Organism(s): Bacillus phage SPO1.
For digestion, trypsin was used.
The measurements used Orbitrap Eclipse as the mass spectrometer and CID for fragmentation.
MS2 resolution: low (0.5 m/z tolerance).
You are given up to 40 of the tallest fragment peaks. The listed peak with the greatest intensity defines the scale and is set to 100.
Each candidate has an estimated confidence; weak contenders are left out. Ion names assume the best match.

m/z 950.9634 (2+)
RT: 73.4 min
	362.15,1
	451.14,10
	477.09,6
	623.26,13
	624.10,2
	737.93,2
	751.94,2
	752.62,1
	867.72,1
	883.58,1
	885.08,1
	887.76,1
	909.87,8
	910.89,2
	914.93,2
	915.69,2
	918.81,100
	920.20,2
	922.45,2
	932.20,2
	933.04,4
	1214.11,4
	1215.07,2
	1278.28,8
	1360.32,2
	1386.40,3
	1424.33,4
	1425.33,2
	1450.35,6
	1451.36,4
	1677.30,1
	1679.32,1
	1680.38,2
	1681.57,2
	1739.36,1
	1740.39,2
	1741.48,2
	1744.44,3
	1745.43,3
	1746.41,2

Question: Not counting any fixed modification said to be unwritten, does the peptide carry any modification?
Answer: The answer is yes: a TMTpro tag on the N-terminus, oxidation on M7 and a TMTpro tag on K11.

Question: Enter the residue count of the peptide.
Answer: Length: 11 residues.

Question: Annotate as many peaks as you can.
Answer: 451.14 (y1 +K[TMTpro]); 623.26 (y3 +GD); 1424.33 (y9); 477.09 (b2 +[TMTpro]-GD); 1278.28 (b8); 1450.35 (b10 +GD); 1425.33 (y9 iso1); 1451.36 (b10 iso1)

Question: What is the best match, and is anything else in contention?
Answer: {"[TMTpro]-GDFQYTM[Oxidation]DGDK[TMTpro]": "99%"}

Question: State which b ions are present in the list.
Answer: b2, b8 and b10.